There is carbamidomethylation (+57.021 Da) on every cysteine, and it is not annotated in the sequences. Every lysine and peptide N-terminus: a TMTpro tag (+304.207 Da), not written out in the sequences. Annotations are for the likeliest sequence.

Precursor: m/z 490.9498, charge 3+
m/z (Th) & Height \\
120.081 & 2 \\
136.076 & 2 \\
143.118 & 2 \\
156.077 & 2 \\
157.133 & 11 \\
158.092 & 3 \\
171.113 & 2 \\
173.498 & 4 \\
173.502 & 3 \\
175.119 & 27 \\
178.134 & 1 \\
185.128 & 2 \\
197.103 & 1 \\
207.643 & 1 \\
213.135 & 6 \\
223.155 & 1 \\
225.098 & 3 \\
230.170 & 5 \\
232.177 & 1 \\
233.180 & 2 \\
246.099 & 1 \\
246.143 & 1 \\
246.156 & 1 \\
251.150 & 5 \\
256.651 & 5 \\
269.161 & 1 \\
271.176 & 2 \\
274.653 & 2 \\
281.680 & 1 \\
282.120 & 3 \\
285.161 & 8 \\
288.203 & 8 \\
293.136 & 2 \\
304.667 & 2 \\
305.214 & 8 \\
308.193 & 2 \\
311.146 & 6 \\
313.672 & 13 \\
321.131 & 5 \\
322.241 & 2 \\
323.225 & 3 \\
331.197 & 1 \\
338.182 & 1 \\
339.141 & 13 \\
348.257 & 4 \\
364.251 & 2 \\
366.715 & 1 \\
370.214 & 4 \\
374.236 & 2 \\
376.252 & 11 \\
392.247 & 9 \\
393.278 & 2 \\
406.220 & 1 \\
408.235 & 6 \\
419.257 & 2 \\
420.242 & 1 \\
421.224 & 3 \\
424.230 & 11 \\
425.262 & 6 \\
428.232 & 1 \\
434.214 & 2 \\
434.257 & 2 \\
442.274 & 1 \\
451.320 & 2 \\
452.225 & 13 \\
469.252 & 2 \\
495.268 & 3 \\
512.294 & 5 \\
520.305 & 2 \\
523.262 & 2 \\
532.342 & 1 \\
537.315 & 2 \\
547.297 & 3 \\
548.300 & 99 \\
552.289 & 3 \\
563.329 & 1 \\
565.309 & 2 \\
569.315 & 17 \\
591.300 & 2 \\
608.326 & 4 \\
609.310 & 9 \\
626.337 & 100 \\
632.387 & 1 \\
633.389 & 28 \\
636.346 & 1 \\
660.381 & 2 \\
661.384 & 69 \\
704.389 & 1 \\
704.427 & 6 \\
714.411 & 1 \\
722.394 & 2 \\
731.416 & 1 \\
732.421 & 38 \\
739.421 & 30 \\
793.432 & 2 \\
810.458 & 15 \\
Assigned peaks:
- y_1, 175.12
- y_2, 288.20
- y_3, 425.26
- y_3^2+, 213.14
- y_4, 512.29
- y_4^2+, 256.65
- y_5, 569.32
- y_5^2+, 285.16
- y_6, 626.34
- y_6^2+, 313.67
- y_7, 739.42
- y_7^2+, 370.21
- y_8, 810.46
- b_1, 376.25
- b_3, 548.30
- b_4, 661.38
- b_5, 732.42
- y_1-NH3, 158.09
- y_2-NH3, 271.18
- y_3-NH3, 408.24
- y_4-NH3, 495.27
- y_5-NH3, 552.29
- y_6-H2O, 608.33
- y_6-NH3, 609.31
- y_6-H2O^2+, 304.67
- y_7-NH3, 722.39
- y_8-NH3, 793.43
- b_5-H2O, 714.41
- a_1, 348.26
- a_3, 520.31
- a_4, 633.39
- a_5, 704.43
- internal-GL-CO, 143.12
- internal-LA-CO, 157.13
- internal-GL, 171.11
- internal-LA, 185.13
- internal-SH-CO, 197.10
- internal-HL-CO, 223.16
- internal-SH, 225.10
- internal-HL, 251.15
- internal-GSH, 282.12
- internal-SHL, 338.18
- internal-GGSH, 339.14
- tag ion, 305.21
Possible identities:
* ADGLALGGSHLR (high)
Modifications: only the fixed ones; Formula: C57[13C]7H108N18[15N]2O19; Calculated monoisotopic mass: 1469.8275 Da; Precursor error: +0.0 ppm; Share of listed intensity explained: 82%; Backbone bonds with an ion: 10 of 11; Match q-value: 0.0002; Observed mass: 1469.828 Da; Stretches of unproven order: D2-G3

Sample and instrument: Sample: Rattus norvegicus. Digest: trypsin. For these measurements the instrument was Orbitrap Fusion and fragmentation was done by HCD.